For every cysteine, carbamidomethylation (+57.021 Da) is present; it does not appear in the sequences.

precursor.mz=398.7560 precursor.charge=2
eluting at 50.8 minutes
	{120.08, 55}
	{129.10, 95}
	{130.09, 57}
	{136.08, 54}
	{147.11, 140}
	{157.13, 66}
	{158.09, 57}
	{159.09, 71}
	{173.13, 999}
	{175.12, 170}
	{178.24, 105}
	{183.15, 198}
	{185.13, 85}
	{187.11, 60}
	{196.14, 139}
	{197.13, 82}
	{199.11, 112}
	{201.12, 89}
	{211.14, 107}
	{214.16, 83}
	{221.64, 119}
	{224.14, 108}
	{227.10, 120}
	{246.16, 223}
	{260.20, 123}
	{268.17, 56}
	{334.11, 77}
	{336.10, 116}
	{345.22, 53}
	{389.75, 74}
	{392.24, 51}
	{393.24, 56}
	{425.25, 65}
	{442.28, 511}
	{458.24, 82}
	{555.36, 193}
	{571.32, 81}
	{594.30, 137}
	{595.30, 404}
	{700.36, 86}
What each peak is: 158.09: y1-NH3; 175.12: y1; 214.16: a2; 221.64: y4++; 224.14: b2-H2O; 268.17: int LPG; 345.22: y3; 389.75: p-H2O++; 425.25: y4-NH3; 442.28: y4; 555.36: y5
Top candidate: QLLPGLR (secure, 99%)
Elemental formula: C36H65N11O9
Intensity explained: 27%
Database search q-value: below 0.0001

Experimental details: Source organism: Moorella thermoacetica ATCC 39073. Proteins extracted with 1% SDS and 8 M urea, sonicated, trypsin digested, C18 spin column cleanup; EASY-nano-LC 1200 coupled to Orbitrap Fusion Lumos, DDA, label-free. Recorded for this sample: strain: ATCC 39073. Enzymatic digestion was performed using trypsin. MS2 spectra: HCD, acquired on Orbitrap Fusion Lumos.